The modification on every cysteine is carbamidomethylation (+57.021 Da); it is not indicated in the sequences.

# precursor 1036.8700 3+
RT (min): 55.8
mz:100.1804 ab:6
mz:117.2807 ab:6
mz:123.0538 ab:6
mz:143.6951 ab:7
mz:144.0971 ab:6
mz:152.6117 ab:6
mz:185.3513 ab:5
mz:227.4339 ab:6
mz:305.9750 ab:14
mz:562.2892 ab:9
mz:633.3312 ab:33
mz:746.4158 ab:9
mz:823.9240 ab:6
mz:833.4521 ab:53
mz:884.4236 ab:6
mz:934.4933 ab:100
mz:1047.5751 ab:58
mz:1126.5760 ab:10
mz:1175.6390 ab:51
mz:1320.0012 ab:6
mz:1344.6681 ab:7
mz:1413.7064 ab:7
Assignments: 562.2892 y5 | 633.3312 y6 +A | 746.4158 y7 +I | 833.4521 y8 +S | 934.4933 y9 +T | 1047.5751 y10 +I | 1175.6390 y11 +Q | 1126.5760 b10 | 1344.6681 b12 +FA | 823.9240 b15^2+ +SNT | 1413.7064 b13-H2O
First choice: LDKFAAEHTIFASNTSSLQITSIANATTR
Confidence: 90%
Chemical formula: C135H218N38O46 | Error: -0.2 ppm | Cleavages seen: 10 of 28 | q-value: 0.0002 | Protein: Hydroxyacyl-coenzyme A dehydrogenase, mitochondrial (HADH, Q16836) | Precursor neutral mass: 3107.588 Da | Stretches of unproven order: L1-I10, F11-A12, S13-T15, S16-L18, N25-R29

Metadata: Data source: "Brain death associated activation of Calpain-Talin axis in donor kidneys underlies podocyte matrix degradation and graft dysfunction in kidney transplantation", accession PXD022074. The sample was prepared from Homo sapiens. The protease here was trypsin. MS used: Q Exactive HF.